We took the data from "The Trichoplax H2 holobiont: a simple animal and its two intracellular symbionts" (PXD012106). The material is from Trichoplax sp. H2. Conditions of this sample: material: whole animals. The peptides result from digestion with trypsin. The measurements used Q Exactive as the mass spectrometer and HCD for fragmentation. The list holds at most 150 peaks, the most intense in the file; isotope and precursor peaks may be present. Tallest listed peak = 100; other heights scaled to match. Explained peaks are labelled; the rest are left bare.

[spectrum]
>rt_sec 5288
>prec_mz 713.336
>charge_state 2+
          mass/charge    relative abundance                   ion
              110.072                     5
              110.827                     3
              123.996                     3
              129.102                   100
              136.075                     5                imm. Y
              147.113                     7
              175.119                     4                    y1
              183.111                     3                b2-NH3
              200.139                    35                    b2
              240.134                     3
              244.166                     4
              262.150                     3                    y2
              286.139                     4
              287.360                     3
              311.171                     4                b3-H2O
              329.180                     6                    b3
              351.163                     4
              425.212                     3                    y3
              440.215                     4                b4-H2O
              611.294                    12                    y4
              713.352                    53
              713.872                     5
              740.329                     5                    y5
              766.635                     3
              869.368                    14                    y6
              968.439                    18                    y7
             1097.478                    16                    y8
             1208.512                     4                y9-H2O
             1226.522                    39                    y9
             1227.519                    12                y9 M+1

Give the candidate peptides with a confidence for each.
{"AKEEVEEWYSR": "very strong"}

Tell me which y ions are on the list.
y1, y2, y3, y4, y5, y6, y7, y8 and y9.

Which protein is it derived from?
Clathrin light chain (TRIADDRAFT_63622, B3RNA5, Trichoplax adhaerens), residues 91 to 101.

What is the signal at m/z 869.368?
Peak m/z 869.368 -> y6: the last 6 residues (EEWYSR), charge 1+.

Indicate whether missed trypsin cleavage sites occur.
Number missed: 1, directly after K2.